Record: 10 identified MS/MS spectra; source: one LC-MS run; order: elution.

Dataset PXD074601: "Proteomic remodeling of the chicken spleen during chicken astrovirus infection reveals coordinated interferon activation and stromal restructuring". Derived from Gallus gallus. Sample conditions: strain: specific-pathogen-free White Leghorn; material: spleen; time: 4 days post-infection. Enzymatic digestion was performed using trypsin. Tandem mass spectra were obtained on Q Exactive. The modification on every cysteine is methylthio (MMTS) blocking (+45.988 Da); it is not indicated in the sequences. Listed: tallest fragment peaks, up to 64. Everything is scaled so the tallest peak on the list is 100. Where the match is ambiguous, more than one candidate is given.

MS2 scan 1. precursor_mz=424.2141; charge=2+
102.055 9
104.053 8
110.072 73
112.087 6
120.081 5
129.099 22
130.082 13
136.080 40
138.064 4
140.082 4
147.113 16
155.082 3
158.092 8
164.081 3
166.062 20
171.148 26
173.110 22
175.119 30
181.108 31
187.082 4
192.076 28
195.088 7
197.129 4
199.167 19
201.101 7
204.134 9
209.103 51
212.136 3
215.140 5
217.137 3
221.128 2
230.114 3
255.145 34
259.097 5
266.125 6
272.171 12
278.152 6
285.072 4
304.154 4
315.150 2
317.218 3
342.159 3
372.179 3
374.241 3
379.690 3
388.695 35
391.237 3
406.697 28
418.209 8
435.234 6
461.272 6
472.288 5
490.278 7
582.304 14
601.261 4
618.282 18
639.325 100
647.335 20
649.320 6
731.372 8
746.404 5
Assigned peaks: {"110.072": "immonium H", "112.087": "immonium R-NH3", "120.081": "immonium F", "158.092": "y(1)-NH3", "175.119": "y(1)", "181.108": "a(2)", "195.088": "internal HG", "209.103": "b(2)", "255.145": "y(2)-NH3", "266.125": "b(3)", "272.171": "y(2)", "342.159": "internal HGF", "388.695": "y(6)++", "418.209": "y(3)-NH3", "435.234": "y(3)", "582.304": "y(4)", "639.325": "y(5)"}
Candidate: AHGFYPR
Conf.: high
Modified residues: none | Chemical formula: C40H54N12O9 | Calculated monoisotopic mass: 846.4137 Da | Intensity explained: 50% | Bond coverage: 6 of 6 | Neutral mass: 846.414 Da | Order not shown by the fragments: none

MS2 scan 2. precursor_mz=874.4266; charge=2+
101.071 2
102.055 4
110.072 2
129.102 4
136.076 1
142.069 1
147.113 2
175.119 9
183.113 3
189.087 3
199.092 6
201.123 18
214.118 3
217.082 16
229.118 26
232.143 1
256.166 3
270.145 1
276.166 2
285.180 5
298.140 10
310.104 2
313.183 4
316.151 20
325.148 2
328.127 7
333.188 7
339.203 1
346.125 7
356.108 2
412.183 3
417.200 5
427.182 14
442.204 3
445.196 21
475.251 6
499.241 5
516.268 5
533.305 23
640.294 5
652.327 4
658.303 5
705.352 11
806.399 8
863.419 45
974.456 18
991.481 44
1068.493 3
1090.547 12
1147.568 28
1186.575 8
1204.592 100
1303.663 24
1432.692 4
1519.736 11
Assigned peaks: {"101.071": "immonium Q", "102.055": "immonium E", "175.119": "y(1)", "189.087": "internal ES-CO", "201.123": "a(2)", "214.118": "internal VGG", "217.082": "internal ES", "229.118": "b(2)", "276.166": "y(2)", "298.140": "b(3)-H2O", "316.151": "b(3)", "333.188": "y(3)", "346.125": "internal ESE", "417.200": "a(4)", "427.182": "b(4)-H2O", "445.196": "b(4)", "533.305": "y(5)", "640.294": "b(7)-H2O", "658.303": "b(7)", "705.352": "y(7)", "806.399": "y(8)", "863.419": "y(9)", "974.456": "y(10)-NH3", "991.481": "y(10)", "1090.547": "y(11)", "1147.568": "y(12)", "1186.575": "y(13)-H2O", "1204.592": "y(13)", "1303.663": "y(14)", "1432.692": "y(15)", "1519.736": "y(16)"}
Candidate: VESEVGGVQGTGDSLGTR
Conf.: high
Modified residues: none | Chemical formula: C70H118N22O30 | Calculated monoisotopic mass: 1746.8384 Da | Intensity explained: 87% | Bond coverage: 14 of 17 | Source protein: Synaptopodin (SYNPO, A0A8V0YQQ2) | Organism: Gallus gallus | Neutral mass: 1746.839 Da | Order not shown by the fragments: V1-E2, G12-D13, S14-L15

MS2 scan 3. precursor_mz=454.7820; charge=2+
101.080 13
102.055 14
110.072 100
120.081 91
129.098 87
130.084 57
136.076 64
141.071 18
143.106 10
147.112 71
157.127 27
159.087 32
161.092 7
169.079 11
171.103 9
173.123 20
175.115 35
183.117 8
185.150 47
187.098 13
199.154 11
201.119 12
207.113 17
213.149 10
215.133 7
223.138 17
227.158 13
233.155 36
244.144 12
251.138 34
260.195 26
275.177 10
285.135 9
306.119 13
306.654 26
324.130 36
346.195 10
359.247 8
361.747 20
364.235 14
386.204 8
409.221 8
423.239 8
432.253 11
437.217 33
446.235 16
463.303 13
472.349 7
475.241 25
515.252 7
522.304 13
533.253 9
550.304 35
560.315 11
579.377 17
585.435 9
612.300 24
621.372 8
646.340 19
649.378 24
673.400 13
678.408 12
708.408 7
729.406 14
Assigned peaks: {"102.055": "immonium E", "110.072": "immonium H", "130.084": "y(1)-NH3", "147.112": "y(1)", "260.195": "y(2)", "306.119": "b(3)-H2O", "324.130": "b(3)", "361.747": "y(6)++", "364.235": "internal HLL", "409.221": "a(4)", "437.217": "b(4)", "463.303": "internal HLLV", "472.349": "y(4)", "522.304": "a(5)", "550.304": "b(5)", "585.435": "y(5)", "621.372": "a(6)", "649.378": "b(6)"}
Candidate: GEHLLVLK
Conf.: high
Modified residues: none | Chemical formula: C42H73N11O11 | Calculated monoisotopic mass: 907.5491 Da | Intensity explained: 35% | Bond coverage: 6 of 7 | Source protein: Filamin (Q90WF1) | Organism: Gallus gallus | Neutral mass: 907.549 Da | Order not shown by the fragments: G1-E2

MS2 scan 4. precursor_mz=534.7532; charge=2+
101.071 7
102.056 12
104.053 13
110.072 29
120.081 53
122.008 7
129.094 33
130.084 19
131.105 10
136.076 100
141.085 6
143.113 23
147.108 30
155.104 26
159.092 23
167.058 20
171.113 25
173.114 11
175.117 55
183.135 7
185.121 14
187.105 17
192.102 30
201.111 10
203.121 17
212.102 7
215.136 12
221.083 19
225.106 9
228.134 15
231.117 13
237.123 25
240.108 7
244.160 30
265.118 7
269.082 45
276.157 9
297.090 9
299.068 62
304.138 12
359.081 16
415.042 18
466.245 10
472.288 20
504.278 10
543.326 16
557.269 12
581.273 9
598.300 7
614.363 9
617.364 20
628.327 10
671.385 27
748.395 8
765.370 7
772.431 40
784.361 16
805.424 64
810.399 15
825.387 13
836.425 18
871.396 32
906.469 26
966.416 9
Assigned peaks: {"120.081": "immonium F", "122.008": "a(1)", "175.117": "y(1)", "472.288": "y(4)", "543.326": "y(5)", "614.363": "y(6)", "671.385": "y(7)", "772.431": "y(8)"}
Candidate: CFTGAAPISR
Conf.: high
Modified residues: only the fixed ones | Chemical formula: C45H73N13O13S2 | Calculated monoisotopic mass: 1067.4892 Da | Intensity explained: 17% | Bond coverage: 6 of 9 | Source protein: Long-chain-fatty-acid--CoA ligase ACSBG2 (ACSBG2, Q5ZKR7) | Organism: Gallus gallus | Neutral mass: 1067.492 Da | Order not shown by the fragments: C1-F2, P7-S9

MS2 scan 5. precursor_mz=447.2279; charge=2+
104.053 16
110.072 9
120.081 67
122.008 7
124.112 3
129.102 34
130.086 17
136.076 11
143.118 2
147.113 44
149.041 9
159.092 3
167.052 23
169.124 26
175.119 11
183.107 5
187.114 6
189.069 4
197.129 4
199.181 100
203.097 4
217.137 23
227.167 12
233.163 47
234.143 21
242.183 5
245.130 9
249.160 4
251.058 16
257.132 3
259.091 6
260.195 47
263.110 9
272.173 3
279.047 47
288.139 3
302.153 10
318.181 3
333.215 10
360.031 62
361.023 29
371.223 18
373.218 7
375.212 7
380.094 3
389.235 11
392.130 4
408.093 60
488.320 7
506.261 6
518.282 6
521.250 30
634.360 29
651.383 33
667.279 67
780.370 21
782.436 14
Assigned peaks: {"129.102": "y(1)-H2O", "130.086": "y(1)-NH3", "147.113": "y(1)", "199.181": "a(2)", "260.195": "y(2)", "371.223": "y(3)-H2O", "389.235": "y(3)", "392.130": "internal ICE", "518.282": "y(4)", "667.279": "y(5)", "780.370": "y(6)"}
Candidate: LICEELK
Conf.: high
Modified residues: only the fixed ones | Chemical formula: C38H68N8O12S2 | Calculated monoisotopic mass: 892.4398 Da | Intensity explained: 34% | Bond coverage: 6 of 6 | Source protein: SEC24 homolog C, COPII coat complex component (SEC24C, A0A3Q2UGR5) | Organism: Gallus gallus | Neutral mass: 892.441 Da | Order not shown by the fragments: none

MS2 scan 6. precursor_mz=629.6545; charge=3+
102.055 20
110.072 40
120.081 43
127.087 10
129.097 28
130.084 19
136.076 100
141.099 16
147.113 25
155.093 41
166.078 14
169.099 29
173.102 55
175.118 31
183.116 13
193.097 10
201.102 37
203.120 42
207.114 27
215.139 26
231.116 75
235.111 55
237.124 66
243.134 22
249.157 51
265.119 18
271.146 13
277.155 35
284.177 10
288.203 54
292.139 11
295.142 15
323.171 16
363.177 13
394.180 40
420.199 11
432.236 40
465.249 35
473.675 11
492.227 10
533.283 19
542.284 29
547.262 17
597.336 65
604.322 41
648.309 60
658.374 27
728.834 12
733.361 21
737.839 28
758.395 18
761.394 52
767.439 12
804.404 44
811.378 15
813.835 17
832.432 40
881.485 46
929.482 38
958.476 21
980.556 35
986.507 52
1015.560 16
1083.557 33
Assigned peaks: {"102.055": "immonium E", "110.072": "immonium H", "175.118": "y(1)", "292.139": "internal PGH", "323.171": "internal APGP", "363.177": "internal PGHA", "420.199": "internal PGHAG", "432.236": "y(3)", "465.249": "y(8)++", "492.227": "b(5)", "533.283": "y(10)-H2O++", "542.284": "y(10)++", "547.262": "y(4)", "648.309": "y(5)", "733.361": "b(8)", "758.395": "y(15)-NH3++", "761.394": "y(6)", "804.404": "b(9)", "832.432": "y(7)", "929.482": "y(8)", "958.476": "b(11)", "986.507": "y(9)", "1083.557": "y(10)"}
Candidate: AEPGHAGLAPGPALTDWAR
Conf.: high
Modified residues: none | Chemical formula: C84H127N25O25 | Calculated monoisotopic mass: 1885.9435 Da | Intensity explained: 34% | Bond coverage: 11 of 18 | Neutral mass: 1885.942 Da | Order not shown by the fragments: A1-H5, A6-L8, W17-A18

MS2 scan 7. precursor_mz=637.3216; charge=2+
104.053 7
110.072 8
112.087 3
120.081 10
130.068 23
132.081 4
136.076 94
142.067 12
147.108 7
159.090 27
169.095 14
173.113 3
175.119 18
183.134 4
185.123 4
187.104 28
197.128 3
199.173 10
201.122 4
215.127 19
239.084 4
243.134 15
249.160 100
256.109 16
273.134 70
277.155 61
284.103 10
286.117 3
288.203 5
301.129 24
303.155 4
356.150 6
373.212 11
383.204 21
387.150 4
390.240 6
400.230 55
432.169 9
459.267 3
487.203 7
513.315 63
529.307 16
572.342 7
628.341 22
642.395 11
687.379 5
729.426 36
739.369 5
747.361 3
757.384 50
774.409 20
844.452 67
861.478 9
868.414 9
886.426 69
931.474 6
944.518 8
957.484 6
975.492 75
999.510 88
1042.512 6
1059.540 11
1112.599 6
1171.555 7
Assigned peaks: {"112.087": "immonium R-NH3", "175.119": "y(1)", "387.150": "b(4)", "459.267": "y(4)", "687.379": "y(6)", "757.384": "y(7)-NH3", "774.409": "y(7)", "944.518": "y(9)", "1042.512": "b(10)", "1059.540": "y(10)"}
Candidate: DVDGLSDINLGR
Conf.: fairly high
Modified residues: none | Chemical formula: C52H88N16O21 | Calculated monoisotopic mass: 1272.6310 Da | Intensity explained: 10% | Bond coverage: 8 of 11 | Source protein: Monofunctional C1-tetrahydrofolate synthase, mitochondrial (MTHFD1L, A0A8V0XSP4) | Organism: Gallus gallus | Neutral mass: 1272.629 Da | Order not shown by the fragments: D1-V2, D7-I8, N9-L10

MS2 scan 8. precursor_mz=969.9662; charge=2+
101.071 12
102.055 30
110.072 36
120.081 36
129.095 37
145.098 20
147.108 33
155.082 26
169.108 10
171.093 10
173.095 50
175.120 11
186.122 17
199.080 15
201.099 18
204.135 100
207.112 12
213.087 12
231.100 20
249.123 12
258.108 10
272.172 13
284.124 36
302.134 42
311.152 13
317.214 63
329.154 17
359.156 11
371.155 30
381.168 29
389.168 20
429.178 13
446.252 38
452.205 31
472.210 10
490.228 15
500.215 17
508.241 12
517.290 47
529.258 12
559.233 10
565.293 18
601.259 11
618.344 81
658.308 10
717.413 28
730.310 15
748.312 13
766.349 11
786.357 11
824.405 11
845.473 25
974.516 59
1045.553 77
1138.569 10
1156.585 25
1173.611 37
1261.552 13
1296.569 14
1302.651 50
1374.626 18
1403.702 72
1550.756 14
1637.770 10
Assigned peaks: {"101.071": "immonium Q", "102.055": "immonium E", "120.081": "immonium F", "145.098": "a(2)", "155.082": "b(2)-H2O", "173.095": "b(2)", "186.122": "y(2)-H2O", "204.135": "y(2)", "249.123": "internal FT", "258.108": "internal EQ", "284.124": "b(3)-H2O", "302.134": "b(3)", "317.214": "y(3)", "359.156": "internal TEQ", "371.155": "b(4)-H2O", "389.168": "b(4)", "618.344": "y(6)", "717.413": "y(7)", "748.312": "b(7)-H2O", "845.473": "y(8)", "974.516": "y(9)", "1045.553": "y(10)", "1156.585": "y(11)-NH3", "1173.611": "y(11)", "1302.651": "y(12)", "1403.702": "y(13)", "1550.756": "y(14)"}
Candidate: ATESFTEQAEQVTAEIGK
Conf.: high
Modified residues: none | Chemical formula: C82H131N21O33 | Calculated monoisotopic mass: 1937.9218 Da | Intensity explained: 61% | Bond coverage: 13 of 17 | Source protein: Dihydropteridine reductase (QDPR, A0A8V0Y9C4) | Organism: Gallus gallus | Neutral mass: 1937.918 Da | Order not shown by the fragments: A1-T2, T13-E15, G17-K18

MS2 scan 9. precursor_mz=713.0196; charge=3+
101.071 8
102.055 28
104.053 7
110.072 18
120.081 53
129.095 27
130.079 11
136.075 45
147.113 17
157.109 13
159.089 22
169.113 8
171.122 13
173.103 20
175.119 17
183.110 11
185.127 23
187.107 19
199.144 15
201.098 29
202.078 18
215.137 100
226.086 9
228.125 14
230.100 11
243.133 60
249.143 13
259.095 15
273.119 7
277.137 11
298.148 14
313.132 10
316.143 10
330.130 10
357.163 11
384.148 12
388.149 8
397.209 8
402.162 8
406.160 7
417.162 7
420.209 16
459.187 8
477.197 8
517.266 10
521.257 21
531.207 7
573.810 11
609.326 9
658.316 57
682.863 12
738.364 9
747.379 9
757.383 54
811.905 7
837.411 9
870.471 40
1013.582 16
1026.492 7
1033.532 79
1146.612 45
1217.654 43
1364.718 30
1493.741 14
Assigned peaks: {"102.055": "immonium E", "110.072": "immonium H", "120.081": "immonium F", "136.075": "immonium Y", "147.113": "y(1)", "185.127": "internal AL", "215.137": "a(2)", "243.133": "b(2)", "273.119": "internal NSA", "330.130": "internal AEE", "388.149": "internal EEF-H2O", "402.162": "internal ENSA", "406.160": "internal EEF", "417.162": "internal SAEE", "420.209": "y(4)", "477.197": "internal AEEF", "517.266": "y(9)++", "521.257": "y(5)", "573.810": "y(10)++", "609.326": "y(11)++", "658.316": "y(6)", "682.863": "y(12)++", "747.379": "y(13)++", "757.383": "y(7)", "811.905": "y(14)++", "870.471": "y(8)", "1033.532": "y(9)", "1146.612": "y(10)", "1217.654": "y(11)", "1364.718": "y(12)", "1493.741": "y(13)"}
Candidate: IENSAEEFALYIVHTSGEK
Conf.: high
Modified residues: none | Chemical formula: C95H145N23O33 | Calculated monoisotopic mass: 2136.0375 Da | Intensity explained: 66% | Bond coverage: 13 of 18 | Neutral mass: 2136.037 Da | Order not shown by the fragments: I1-E2, N3-A5, S16-E18

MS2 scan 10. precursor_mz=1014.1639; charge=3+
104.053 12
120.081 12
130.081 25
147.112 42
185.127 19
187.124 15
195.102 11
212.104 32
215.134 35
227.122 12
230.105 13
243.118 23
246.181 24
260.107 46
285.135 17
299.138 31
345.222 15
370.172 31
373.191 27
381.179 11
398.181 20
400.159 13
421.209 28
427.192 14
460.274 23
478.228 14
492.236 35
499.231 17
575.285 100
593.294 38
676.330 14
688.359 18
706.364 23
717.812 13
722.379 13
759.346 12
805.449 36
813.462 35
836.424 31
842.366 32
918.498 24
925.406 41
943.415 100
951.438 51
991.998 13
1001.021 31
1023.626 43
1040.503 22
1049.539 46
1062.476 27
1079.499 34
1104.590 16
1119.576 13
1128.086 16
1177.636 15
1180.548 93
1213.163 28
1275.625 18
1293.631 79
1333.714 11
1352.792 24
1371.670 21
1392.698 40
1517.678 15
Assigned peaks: {"120.081": "immonium F", "147.112": "y(1)", "212.104": "internal PN", "246.181": "y(2)", "398.181": "internal PNW", "421.209": "internal PPPE", "460.274": "y(4)", "499.231": "internal PNWT", "593.294": "internal PPPEAT", "722.379": "y(6)", "836.424": "y(7)", "842.366": "b(7)", "925.406": "b(8)-H2O", "943.415": "b(8)", "951.438": "y(8)", "991.998": "y(18)-H2O++", "1001.021": "y(18)++", "1049.539": "y(19)++", "1062.476": "y(9)-NH3", "1079.499": "y(9)", "1180.548": "y(10)", "1275.625": "y(11)-H2O", "1293.631": "y(11)", "1392.698": "y(12)", "1517.678": "b(14)-H2O"}
Candidate: EISDPNWTPPPEATLVLTQDNFDDVVK
Conf.: high
Modified residues: none | Chemical formula: C136H206N32O47 | Calculated monoisotopic mass: 3039.4713 Da | Intensity explained: 50% | Bond coverage: 13 of 26 | Neutral mass: 3039.470 Da | Order not shown by the fragments: E1-W7, P10-L15, F22-D23, D24-V25